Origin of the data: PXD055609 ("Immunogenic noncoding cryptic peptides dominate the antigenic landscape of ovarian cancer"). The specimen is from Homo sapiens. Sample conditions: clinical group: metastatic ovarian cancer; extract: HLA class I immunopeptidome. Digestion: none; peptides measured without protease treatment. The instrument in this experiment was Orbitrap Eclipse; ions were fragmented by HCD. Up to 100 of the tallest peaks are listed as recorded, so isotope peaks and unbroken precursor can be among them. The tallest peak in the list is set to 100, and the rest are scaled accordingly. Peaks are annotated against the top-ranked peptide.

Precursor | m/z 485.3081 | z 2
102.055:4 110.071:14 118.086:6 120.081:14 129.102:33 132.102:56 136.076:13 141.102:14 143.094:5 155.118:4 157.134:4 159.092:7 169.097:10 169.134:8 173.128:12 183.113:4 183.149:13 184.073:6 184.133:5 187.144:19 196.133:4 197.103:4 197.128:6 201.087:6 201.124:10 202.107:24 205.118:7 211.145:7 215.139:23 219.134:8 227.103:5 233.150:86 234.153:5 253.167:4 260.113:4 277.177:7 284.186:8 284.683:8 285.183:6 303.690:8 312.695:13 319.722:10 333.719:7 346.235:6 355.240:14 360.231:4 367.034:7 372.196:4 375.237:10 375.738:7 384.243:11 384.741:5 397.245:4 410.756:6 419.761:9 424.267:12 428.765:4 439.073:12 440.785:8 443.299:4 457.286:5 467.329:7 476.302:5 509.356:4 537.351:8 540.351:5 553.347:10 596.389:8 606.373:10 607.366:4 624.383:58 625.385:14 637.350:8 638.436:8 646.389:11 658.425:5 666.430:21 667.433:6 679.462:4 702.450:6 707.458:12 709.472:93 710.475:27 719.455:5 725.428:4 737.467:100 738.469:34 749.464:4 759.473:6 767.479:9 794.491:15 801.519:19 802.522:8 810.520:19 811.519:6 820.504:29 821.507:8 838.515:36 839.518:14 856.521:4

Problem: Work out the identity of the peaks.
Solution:
- 132.102: y1
- 233.150: y2
- 346.235: y3
- 702.450: y6
- 801.519: y7
- 169.097: b2
- 424.267: b4
- 537.351: b5
- 624.383: b6
- 312.695: b6++
- 737.467: b7
- 838.515: b8
- 419.761: b8++
- 215.139: y2-H2O
- 440.785: y8-H2O++
- 606.373: b6-H2O
- 303.690: b6-H2O++
- 719.455: b7-H2O
- 360.231: b7-H2O++
- 820.504: b8-H2O
- 410.756: b8-H2O++
- 141.102: a2
- 509.356: a5
- 596.389: a6
- 709.472: a7
- 810.520: a8
- 476.302: p-H2O++
- 169.134: internal PV-CO
- 173.128: internal IS-CO
- 183.113: internal IS-H2O
- 197.128: internal PV
- 201.124: internal IS
- 553.347: internal PVRIS
- 666.430: internal PVRISI
- 234.153: y2 13C
- 625.385: b6 13C
- 667.433: internal PVRISI 13C
- 710.475: a7 13C
- 738.469: b7 13C
- 802.522: y7 13C
- 811.519: a8 13C
- 821.507: b8-H2O 13C
- 839.518: b8 13C

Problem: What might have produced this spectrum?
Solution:
  APVRISITL - confident, 99%

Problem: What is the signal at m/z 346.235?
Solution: The identity of the m/z 346.235 peak is y3: the last 3 residues (ITL), charge 1+.

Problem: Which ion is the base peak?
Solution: For m/z 737.467, the assignment is b7: the first 7 residues (APVRISI), charge 1+.